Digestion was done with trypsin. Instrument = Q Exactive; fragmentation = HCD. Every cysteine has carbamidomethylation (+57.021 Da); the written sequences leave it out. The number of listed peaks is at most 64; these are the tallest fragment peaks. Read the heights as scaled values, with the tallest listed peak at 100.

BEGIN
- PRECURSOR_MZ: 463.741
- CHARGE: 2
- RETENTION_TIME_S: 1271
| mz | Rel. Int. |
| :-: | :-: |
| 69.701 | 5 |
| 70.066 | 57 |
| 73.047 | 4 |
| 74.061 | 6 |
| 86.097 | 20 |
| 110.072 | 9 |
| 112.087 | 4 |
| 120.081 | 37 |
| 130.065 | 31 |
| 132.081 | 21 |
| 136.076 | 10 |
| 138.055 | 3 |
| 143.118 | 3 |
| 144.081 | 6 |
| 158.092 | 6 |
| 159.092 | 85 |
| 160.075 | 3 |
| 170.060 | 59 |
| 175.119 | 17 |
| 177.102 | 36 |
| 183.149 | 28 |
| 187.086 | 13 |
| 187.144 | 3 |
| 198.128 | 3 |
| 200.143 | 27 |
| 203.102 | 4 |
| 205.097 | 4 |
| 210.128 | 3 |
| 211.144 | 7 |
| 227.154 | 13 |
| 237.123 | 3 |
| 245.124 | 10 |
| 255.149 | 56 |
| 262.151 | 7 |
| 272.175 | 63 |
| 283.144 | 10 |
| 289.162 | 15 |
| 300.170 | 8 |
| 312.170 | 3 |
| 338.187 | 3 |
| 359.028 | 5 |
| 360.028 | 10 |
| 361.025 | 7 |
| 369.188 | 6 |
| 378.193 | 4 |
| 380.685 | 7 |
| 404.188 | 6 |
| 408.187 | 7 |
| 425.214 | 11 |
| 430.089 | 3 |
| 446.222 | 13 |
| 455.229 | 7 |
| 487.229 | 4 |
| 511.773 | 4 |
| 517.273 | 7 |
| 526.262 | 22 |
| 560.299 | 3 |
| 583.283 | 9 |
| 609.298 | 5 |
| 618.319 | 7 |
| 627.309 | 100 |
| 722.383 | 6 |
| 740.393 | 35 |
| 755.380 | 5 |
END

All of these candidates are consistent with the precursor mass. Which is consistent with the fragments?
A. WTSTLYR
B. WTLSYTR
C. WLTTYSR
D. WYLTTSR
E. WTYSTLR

Candidate C, WLTTYSR.

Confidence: 99%
Ion assignments:
74.06 imm. T
86.10 imm. L/I
112.09 imm. R-NH3
136.08 imm. Y
158.09 y1-NH3
159.09 imm. W
175.12 y1
203.10 internal TT
245.12 y2-NH3
262.15 y2
272.18 a2
300.17 b2
408.19 y3-NH3
425.21 y3
455.23 precursor-NH3++
526.26 y4
609.30 y5-H2O
627.31 y5
722.38 y6-H2O
740.39 y6